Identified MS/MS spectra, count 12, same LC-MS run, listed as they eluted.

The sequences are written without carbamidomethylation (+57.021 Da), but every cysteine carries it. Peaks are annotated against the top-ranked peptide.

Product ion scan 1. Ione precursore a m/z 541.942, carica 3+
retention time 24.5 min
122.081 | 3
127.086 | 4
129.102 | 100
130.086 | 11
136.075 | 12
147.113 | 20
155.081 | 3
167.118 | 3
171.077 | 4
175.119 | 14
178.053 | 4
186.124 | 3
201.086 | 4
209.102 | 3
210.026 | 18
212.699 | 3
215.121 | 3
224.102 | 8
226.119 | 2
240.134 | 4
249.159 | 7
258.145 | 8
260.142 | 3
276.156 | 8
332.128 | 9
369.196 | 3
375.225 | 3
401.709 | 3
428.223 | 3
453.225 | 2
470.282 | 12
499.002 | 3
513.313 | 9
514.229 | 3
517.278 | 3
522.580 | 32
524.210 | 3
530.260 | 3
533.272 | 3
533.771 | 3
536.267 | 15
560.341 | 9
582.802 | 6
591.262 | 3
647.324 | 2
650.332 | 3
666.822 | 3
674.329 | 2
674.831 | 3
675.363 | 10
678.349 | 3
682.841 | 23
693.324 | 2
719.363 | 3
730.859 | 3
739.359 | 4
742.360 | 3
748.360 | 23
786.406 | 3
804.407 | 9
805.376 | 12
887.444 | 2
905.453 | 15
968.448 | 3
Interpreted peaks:
y1 147.11
y2 276.16
y3 375.23
y5 560.34
y6 675.36
y7 804.41
y8 905.45
y8++ 453.23
y9++ 517.28
y10++ 582.80
y11++ 647.32
y12++ 682.84
y13++ 748.36
b2 260.14
b5 591.26
b6 719.36
b12++ 674.83
b13++ 739.36
y1-H2O 129.10
y1-NH3 130.09
y2-H2O 258.15
y7-H2O 786.41
y8-H2O 887.44
y12-NH3++ 674.33
p-NH3+++ 536.27
MAE internal 332.13
Putative peptide: KMAEMKTEDGKVEK
Estimated confidence: firm, 99%
Explained intensity: 59%
Bond coverage: 12 of 13
Source protein: Vacuolar protein sorting-associated protein 26A (VPS26A, O75436)
Location: 25-38

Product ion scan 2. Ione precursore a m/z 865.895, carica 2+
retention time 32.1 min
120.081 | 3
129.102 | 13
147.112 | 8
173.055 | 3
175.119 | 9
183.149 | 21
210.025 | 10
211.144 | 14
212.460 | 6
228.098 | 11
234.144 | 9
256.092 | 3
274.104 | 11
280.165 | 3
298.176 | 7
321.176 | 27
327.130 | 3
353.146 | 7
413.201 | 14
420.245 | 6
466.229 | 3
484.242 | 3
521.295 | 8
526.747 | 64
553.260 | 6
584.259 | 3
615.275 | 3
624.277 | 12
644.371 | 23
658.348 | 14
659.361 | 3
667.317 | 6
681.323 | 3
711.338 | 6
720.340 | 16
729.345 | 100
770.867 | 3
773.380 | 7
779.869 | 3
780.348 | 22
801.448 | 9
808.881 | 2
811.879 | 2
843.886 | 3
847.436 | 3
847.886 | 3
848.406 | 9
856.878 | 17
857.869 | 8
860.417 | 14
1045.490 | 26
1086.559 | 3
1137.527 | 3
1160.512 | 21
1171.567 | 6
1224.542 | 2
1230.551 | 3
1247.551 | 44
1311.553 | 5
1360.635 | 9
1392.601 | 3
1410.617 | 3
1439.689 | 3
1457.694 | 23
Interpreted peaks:
y1 147.11
y2 234.14
y3 321.18
y4 420.25
y5 521.30
y6 658.35
y7 773.38
y8 860.42
y10 1045.49
y11 1160.51
y12 1247.55
y12++ 624.28
y13 1360.64
y14 1457.69
y14++ 729.35
y15++ 779.87
b2 173.06
b3 274.10
b5 484.24
b13 1311.55
b14 1410.62
y1-H2O 129.10
y12-H2O++ 615.28
y14-H2O 1439.69
y14-H2O++ 720.34
y15-H2O++ 770.87
b3-H2O 256.09
b4-H2O 353.15
b5-H2O 466.23
b6-H2O 553.26
b14-H2O 1392.60
p-H2O++ 856.88
PL-CO internal 183.15
PL internal 211.14
PLS-H2O internal 280.17
PLS internal 298.18
PLSD internal 413.20
Putative peptide: DGTPLSDGQSN[Deamidated]HTVSSK
Estimated confidence: firm, 99%
Explained intensity: 68%
Bond coverage: 14 of 16
Source protein: Inactive tyrosine-protein kinase 7 (PTK7, Q13308)
Location: 165-181

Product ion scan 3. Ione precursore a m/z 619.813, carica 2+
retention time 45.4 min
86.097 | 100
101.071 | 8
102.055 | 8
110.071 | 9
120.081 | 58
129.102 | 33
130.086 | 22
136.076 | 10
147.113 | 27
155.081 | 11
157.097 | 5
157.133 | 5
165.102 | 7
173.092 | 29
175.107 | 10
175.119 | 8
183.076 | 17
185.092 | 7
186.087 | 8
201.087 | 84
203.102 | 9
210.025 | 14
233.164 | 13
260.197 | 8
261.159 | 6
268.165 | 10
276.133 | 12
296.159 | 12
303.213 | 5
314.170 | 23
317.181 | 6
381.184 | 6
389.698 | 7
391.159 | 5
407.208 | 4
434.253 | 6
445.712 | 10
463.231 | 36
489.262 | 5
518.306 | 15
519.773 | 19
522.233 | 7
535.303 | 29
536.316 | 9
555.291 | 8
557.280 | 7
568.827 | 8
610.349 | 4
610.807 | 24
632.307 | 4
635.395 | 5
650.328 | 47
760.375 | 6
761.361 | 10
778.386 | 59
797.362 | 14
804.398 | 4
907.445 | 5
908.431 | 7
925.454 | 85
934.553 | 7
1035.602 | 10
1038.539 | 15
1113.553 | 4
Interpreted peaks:
y1 147.11
y2 303.21
y3 434.25
y4 535.30
y5 650.33
y6 778.39
y6++ 389.70
y7 925.45
y7++ 463.23
y8 1038.54
y8++ 519.77
y9++ 555.29
b2 201.09
b3 314.17
y1-H2O 129.10
y1-NH3 130.09
y6-H2O 760.38
y6-NH3 761.36
y6-NH3++ 381.18
y7-H2O 907.45
y7-NH3 908.43
b2-H2O 183.08
b3-H2O 296.16
a1 102.06
a2 173.09
p-H2O++ 610.81
IF-CO internal 233.16
IF internal 261.16
FQ internal 276.13
FQD internal 391.16
immonium L/I 86.10
immonium Q 101.07
immonium F 120.08
Putative peptide: EAIFQDTMRK
Estimated confidence: firm, 99%
Explained intensity: 77%
Bond coverage: 9 of 9
Source protein: Pulmonary surfactant-associated protein B (SFTPB, P07988)
Location: 85-94

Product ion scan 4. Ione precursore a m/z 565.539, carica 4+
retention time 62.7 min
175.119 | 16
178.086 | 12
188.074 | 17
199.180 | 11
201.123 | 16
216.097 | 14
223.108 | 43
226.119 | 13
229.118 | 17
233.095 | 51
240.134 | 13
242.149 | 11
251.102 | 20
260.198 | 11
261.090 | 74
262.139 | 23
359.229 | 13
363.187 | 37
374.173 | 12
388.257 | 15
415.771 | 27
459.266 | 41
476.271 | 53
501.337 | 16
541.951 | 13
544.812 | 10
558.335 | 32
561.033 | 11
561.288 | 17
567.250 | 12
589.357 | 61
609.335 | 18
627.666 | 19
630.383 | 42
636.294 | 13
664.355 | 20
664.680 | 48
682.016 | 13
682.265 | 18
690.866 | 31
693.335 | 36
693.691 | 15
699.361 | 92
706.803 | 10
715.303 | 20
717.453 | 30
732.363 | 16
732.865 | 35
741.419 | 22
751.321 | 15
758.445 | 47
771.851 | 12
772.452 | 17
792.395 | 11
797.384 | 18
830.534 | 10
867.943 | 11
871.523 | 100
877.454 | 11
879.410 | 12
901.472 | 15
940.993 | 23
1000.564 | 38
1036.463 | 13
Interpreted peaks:
y2 262.14
y3 363.19
y4 476.27
y5 589.36
y6 717.45
y6++ 359.23
y7 830.53
y7++ 415.77
y9++ 544.81
y10++ 609.34
y11++ 690.87
y13+++ 541.95
y15++ 940.99
y15+++ 627.67
y17+++ 699.36
b2 251.10
b5 636.29
b6 751.32
b7 879.41
b11++ 715.30
b12++ 771.85
y14-H2O++ 867.94
b2-H2O 233.10
b11-NH3++ 706.80
a2 223.11
p-H2O++++ 561.03
p-NH3++++ 561.29
SQ internal 216.10
Putative peptide: YSQKEDKYEEEIKILTDK
Estimated confidence: firm, 99%
Explained intensity: 45%
Bond coverage: 14 of 17
Source protein: Tropomyosin alpha-3 chain (TPM3, P06753)
Location: 215-232

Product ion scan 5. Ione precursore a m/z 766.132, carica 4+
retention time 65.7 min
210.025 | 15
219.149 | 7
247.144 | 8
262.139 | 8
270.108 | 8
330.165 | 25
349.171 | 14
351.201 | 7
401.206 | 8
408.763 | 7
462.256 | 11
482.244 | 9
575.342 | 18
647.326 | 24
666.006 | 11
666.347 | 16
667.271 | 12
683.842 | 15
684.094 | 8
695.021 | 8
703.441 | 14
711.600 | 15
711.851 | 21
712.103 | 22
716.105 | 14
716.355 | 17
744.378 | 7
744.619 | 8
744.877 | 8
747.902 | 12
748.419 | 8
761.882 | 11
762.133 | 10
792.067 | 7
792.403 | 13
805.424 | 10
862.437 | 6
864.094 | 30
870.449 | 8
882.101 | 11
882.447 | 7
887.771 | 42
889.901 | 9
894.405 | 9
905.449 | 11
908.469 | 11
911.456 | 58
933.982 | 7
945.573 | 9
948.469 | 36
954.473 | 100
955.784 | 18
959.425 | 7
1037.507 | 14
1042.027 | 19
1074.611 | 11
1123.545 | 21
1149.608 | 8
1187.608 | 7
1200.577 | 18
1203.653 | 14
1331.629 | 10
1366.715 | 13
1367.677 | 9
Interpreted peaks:
y2 262.14
y3 349.17
y4 462.26
y5 575.34
y6 703.44
y7++ 408.76
y8 945.57
y9 1074.61
y10 1203.65
y11 1366.72
y12++ 747.90
y13++ 805.42
y15++ 933.98
y16+++ 666.01
y17++ 1042.03
y17+++ 695.02
y18++ 1123.55
y19++ 1187.61
y19+++ 792.07
y21+++ 864.09
y22+++ 887.77
y23+++ 911.46
y23++++ 683.84
y24+++ 954.47
y24++++ 716.11
y25++++ 744.38
b3 330.17
b4 401.21
p-NH3++++ 761.88
y16+++ M+1 666.35
y23++++ M+1 684.09
y24++++ M+1 716.36
p-NH3++++ M+1 762.13
y19+++ M+1 792.40
Putative peptide: SLEAASEKYSEKEDKYEEEIKLLSDK
Estimated confidence: firm, 99%
Explained intensity: 62%
Bond coverage: 22 of 25
Source protein: Tropomyosin alpha-4 chain (TPM4, P67936)
Location: 170-195

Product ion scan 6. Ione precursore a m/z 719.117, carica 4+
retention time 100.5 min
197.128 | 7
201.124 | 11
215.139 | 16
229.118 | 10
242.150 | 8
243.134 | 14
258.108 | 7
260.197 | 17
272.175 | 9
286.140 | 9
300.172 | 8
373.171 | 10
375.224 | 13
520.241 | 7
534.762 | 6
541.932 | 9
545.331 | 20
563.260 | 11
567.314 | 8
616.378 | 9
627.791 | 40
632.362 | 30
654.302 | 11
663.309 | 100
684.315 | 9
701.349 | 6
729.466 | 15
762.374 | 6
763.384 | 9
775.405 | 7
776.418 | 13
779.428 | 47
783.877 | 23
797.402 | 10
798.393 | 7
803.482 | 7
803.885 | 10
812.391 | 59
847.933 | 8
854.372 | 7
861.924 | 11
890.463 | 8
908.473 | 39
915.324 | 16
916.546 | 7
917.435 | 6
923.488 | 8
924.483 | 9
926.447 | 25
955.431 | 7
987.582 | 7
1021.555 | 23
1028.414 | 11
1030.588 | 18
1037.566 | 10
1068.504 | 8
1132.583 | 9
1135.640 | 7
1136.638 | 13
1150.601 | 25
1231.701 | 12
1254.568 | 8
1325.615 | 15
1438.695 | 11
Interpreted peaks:
y2 260.20
y3 375.22
y5 545.33
y6 632.36
y7 779.43
y8 908.47
y9 1021.56
y10 1150.60
b2 201.12
b7 854.37
b8 955.43
b9 1068.50
b9++ 534.76
b11 1254.57
b11++ 627.79
b12 1325.62
b12++ 663.31
b13 1438.70
b14++ 783.88
b15++ 812.39
b15+++ 541.93
b16++ 861.92
b17++ 926.45
y8-H2O 890.46
y10-H2O 1132.58
b12-H2O++ 654.30
b15-NH3++ 803.89
b17-H2O++ 917.44
TL-H2O internal 197.13
TL internal 215.14
VE internal 229.12
LQ internal 242.15
EL internal 243.13
GEA internal 258.11
GVE internal 286.14
SGLD internal 373.17
Putative peptide: SISHYHETLGEALQGVELEFSGLDIK picked at isotope +1
Estimated confidence: good, 90%
Explained intensity: 72%
Bond coverage: 17 of 25
Source protein: Transmembrane 9 superfamily member 3 (TM9SF3, Q9HD45)
Location: 72-97

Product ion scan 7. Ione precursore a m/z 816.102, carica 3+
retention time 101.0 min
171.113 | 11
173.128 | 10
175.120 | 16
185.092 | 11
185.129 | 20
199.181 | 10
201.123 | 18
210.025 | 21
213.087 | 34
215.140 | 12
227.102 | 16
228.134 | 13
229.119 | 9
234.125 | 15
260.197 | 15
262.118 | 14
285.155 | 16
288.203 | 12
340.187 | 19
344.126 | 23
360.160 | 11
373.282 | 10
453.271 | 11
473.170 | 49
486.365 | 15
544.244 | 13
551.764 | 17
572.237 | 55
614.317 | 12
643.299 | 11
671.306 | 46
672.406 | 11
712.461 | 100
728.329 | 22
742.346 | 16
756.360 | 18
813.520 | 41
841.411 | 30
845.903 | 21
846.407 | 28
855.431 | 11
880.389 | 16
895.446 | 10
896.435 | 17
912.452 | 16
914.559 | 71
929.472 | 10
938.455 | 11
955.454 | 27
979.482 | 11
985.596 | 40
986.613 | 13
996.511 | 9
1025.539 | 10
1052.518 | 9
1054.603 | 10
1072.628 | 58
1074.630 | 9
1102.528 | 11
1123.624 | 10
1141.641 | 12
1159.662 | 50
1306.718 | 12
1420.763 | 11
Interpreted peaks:
y2 260.20
y3 373.28
y4 486.37
y6 712.46
y8 914.56
y9 985.60
y10 1072.63
y11 1159.66
y12 1306.72
y13 1420.76
b2 185.13
b7 756.36
b8 855.43
b9 912.45
b10 1025.54
y11-H2O 1141.64
GLN internal 285.16
PEL internal 340.19
PDM internal 344.13
MEV internal 360.16
PELL internal 453.27
PDME internal 473.17
PDMEV internal 572.24
PDMEVV internal 671.31
Putative peptide: ALPDMEVVGLNFSSATTPELLLK picked at isotope +1
Estimated confidence: good, 85%
Other possibilities: something unlisted [speculative, 15%]
Explained intensity: 53%
Bond coverage: 14 of 22
Source protein: Cytoplasmic dynein 1 heavy chain 1 (DYNC1H1, Q14204)
Location: 2611-2633

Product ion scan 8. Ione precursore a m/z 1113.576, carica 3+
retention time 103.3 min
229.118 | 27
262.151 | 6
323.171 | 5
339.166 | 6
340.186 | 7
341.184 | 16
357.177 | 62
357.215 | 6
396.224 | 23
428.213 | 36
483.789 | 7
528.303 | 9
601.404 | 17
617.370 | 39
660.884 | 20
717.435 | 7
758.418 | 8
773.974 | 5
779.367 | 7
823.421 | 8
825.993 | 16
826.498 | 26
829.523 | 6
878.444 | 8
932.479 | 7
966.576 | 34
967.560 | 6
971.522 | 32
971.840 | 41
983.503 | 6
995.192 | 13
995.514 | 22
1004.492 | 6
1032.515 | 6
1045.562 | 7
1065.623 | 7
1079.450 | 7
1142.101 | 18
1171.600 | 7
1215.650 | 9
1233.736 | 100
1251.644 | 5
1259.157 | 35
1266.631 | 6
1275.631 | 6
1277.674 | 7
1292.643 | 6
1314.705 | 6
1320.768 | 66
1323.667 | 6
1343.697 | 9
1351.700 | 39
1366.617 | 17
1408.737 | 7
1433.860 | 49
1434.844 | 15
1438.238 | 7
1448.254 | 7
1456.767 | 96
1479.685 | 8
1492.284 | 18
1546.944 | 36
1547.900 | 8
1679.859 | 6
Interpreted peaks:
y5 601.40
y7 829.52
y8 966.58
y8++ 483.79
y9 1065.62
y11 1233.74
y11++ 617.37
y12 1320.77
y12++ 660.88
y13 1433.86
y13++ 717.44
y14 1546.94
y14++ 773.97
b2 229.12
b3 357.18
b4 428.21
b8 823.42
b3-H2O 339.17
PLGQ internal 396.22
Putative peptide: DLQAPLGQSFSCSNSSIILSPAVHLDLLSLR
Estimated confidence: good, 90%
Explained intensity: 47%
Bond coverage: 12 of 30
Source protein: Macrosialin (CD68, P34810)
Location: 266-296

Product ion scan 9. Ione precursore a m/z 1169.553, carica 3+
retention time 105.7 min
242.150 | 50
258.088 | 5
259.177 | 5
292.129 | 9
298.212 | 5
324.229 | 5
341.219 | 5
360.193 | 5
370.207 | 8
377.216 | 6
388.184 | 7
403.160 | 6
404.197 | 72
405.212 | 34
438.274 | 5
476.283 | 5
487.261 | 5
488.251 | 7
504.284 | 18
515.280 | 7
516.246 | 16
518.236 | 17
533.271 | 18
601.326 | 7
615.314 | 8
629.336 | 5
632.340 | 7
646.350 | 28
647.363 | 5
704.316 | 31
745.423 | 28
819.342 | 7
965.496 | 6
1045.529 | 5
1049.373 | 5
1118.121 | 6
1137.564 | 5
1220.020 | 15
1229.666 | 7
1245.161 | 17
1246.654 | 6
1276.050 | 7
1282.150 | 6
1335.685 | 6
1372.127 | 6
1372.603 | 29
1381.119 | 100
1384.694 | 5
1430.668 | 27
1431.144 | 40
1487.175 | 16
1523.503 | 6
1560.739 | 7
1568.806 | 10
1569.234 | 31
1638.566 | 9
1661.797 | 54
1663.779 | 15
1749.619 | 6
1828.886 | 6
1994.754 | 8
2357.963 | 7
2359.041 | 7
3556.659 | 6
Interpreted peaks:
y3 404.20
y4 518.24
y5 704.32
y6 819.34
y16 1994.75
y21++ 1276.05
y23++ 1381.12
y24++ 1430.67
y25++ 1487.18
b3 242.15
b4 370.21
b5 533.27
b6 646.35
b7 745.42
y23-H2O++ 1372.13
y23-NH3++ 1372.60
b5-NH3 516.25
b6-NH3 629.34
PC internal 258.09
QY internal 292.13
PIL internal 324.23
LQY internal 405.21
QYLV internal 504.28
Putative peptide: GALQYLVPILTQTLTKQDENDDDDDWNPCK picked at isotope +1
Estimated confidence: good, 90%
Explained intensity: 58%
Bond coverage: 11 of 29
Source protein: Importin subunit beta-1 (KPNB1, Q14974)
Location: 317-346

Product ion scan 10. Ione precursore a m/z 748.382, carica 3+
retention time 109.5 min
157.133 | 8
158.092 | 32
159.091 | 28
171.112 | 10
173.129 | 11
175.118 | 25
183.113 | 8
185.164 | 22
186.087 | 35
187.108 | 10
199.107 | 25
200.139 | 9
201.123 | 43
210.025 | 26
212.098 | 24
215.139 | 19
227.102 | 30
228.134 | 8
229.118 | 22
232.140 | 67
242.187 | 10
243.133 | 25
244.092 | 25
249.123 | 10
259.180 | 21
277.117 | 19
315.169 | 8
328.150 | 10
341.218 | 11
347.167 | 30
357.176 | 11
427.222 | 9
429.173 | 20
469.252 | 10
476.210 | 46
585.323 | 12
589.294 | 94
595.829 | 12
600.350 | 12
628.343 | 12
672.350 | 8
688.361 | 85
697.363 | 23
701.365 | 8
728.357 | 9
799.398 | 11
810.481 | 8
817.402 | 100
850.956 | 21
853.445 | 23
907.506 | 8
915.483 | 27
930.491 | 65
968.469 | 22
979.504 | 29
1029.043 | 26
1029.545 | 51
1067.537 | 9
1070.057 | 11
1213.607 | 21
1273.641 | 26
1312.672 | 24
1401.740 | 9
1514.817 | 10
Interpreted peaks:
y1 175.12
y2 232.14
y3 347.17
y4 476.21
y5 589.29
y6 688.36
y7 817.40
y8 930.49
y12++ 701.37
y13 1514.82
y15++ 850.96
y16++ 907.51
y18++ 1029.04
b2 186.09
b4 429.17
b7 728.36
b11 1213.61
b12 1312.67
y7-H2O 799.40
b10-NH3 1067.54
a2 158.09
LS-CO internal 173.13
LS-H2O internal 183.11
SV internal 187.11
LS internal 201.12
EL-CO internal 215.14
EV internal 229.12
LK internal 242.19
EL internal 243.13
NE internal 244.09
NEL internal 357.18
y18++ M+1 1029.55
Putative peptide: NANELSVLKDEVLEVLEDGR picked at isotope +1
Estimated confidence: good, 90%
Explained intensity: 65%
Bond coverage: 14 of 19
Source protein: Epidermal growth factor receptor kinase substrate 8-like protein 2 (EPS8L2, Q9H6S3)
Location: 507-526

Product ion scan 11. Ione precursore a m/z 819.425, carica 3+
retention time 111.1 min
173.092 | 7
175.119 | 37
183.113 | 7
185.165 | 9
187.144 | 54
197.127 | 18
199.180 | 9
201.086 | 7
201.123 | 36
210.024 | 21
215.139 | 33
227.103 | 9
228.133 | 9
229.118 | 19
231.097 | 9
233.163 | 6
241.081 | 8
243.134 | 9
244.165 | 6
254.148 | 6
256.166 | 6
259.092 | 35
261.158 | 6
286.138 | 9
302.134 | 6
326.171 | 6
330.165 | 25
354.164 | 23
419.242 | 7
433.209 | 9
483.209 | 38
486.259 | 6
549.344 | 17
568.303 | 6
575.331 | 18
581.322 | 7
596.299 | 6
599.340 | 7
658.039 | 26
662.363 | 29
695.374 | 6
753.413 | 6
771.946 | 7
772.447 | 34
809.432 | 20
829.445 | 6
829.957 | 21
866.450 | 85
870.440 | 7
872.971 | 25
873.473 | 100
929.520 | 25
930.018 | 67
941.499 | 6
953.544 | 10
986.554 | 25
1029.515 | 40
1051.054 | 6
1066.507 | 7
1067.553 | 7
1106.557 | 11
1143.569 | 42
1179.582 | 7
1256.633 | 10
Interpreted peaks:
y1 175.12
y3 419.24
y5 575.33
y6 662.36
y7 809.43
y8 866.45
y9 1029.52
y10 1143.57
y11 1256.63
b2 215.14
b3 330.17
b6 599.34
b2-H2O 197.13
b6-H2O 581.32
a2 187.14
GVV internal 256.17
DIG internal 286.14
TAE internal 302.13
Putative peptide: TIDIGVVTAEEALNYGFSGVMLR picked at isotope +1
Estimated confidence: good, 90%
Explained intensity: 38%
Bond coverage: 12 of 22
Source protein: NADH dehydrogenase [ubiquinone] iron-sulfur protein 2, mitochondrial (NDUFS2, O75306)
Location: 272-294

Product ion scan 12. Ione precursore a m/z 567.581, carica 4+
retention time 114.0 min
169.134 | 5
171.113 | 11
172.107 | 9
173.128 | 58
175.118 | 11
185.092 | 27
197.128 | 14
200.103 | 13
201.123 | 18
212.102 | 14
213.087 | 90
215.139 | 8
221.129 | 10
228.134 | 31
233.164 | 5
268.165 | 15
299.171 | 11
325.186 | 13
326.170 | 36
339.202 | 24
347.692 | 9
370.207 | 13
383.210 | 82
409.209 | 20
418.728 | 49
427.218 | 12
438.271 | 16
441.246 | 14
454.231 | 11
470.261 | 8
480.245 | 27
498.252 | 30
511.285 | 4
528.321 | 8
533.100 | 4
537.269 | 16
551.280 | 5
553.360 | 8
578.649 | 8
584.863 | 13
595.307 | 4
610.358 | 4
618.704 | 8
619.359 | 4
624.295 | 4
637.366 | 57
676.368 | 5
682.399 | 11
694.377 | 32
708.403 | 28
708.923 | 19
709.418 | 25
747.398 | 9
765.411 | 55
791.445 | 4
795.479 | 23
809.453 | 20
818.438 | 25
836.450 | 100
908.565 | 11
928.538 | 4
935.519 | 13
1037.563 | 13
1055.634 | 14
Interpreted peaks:
y1 175.12
y4 553.36
y5 682.40
y5+++ 228.13
y6 795.48
y7 908.57
y8 1055.63
y8++ 528.32
y9++ 584.86
y11++ 708.92
y15+++ 618.70
b2 201.12
b6 624.30
a2 173.13
Putative peptide: SLPDPNLITFLFLLEHLKR picked at isotope +1
Estimated confidence: good, 90%
Explained intensity: 19%
Bond coverage: 11 of 18
Source protein: Active breakpoint cluster region-related protein (ABR, Q12979)
Location: 763-781

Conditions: Organism(s): Homo sapiens. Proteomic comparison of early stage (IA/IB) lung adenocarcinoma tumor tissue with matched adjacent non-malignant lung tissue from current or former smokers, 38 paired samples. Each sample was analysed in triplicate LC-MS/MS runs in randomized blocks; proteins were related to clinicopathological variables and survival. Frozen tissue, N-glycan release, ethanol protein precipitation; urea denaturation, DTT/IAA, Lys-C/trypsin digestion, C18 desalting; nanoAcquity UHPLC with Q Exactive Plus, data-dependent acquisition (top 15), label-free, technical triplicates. The protease used was trypsin. Fragmentation used: HCD.